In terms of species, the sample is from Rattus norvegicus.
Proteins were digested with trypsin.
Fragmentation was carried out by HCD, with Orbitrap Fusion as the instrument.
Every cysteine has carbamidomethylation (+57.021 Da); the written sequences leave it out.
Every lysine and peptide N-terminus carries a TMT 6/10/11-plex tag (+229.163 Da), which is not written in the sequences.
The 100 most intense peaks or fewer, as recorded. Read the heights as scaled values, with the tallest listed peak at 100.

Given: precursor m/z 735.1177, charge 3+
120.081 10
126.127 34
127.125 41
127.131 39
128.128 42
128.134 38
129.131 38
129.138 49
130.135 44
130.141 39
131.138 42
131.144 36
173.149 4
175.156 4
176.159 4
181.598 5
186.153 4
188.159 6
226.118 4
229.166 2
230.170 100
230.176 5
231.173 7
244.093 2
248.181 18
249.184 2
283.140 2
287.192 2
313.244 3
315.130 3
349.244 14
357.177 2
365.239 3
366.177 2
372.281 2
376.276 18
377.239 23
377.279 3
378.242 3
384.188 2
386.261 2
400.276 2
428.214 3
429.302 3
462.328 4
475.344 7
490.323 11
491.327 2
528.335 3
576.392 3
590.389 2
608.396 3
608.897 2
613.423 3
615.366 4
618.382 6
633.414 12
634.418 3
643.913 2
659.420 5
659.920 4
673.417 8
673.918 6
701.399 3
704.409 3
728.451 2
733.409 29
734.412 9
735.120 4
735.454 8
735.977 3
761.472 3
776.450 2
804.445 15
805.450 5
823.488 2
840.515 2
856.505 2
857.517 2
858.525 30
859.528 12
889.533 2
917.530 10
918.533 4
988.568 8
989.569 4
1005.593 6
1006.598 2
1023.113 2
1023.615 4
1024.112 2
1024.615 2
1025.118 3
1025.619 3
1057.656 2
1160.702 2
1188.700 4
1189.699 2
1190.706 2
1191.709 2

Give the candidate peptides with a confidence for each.
FLQDALAKPQGTVK
Estimated probability: 99%

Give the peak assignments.
120.081 immonium F
126.127 reporter
127.125 reporter
127.131 reporter
128.128 reporter
128.134 reporter
129.131 reporter
129.138 reporter
130.135 reporter
130.141 reporter
131.138 reporter
131.144 reporter
226.118 int. PQ
230.170 tag ion
231.173 tag ion isotope
244.093 int. QD
283.140 int. PQG
315.130 int. QDA
349.244 a_1
357.177 int. LQD
376.276 y_1
377.239 b_1
377.279 y_1 isotope
378.242 b_1 isotope
384.188 int. PQGT
428.214 int. LQDA
429.302 int. AK
462.328 a_2
475.344 y_2
490.323 b_2
491.327 b_2 isotope
576.392 y_3
590.389 a_3
608.396 y_7++
608.897 y_7++ isotope
613.423 int. ALAK
618.382 b_3
633.414 y_4
634.418 y_4 isotope
643.913 y_8++
673.417 b_8++
673.918 b_8++ isotope
733.409 b_4
734.412 b_4 isotope
735.120 parent+++
735.454 parent+++ isotope
761.472 y_5
776.450 a_5
804.445 b_5
805.450 b_5 isotope
840.515 y_6-H2O
857.517 y_12++
858.525 y_6
859.528 y_6 isotope
889.533 a_6
917.530 b_6
918.533 b_6 isotope
988.568 b_7
989.569 b_7 isotope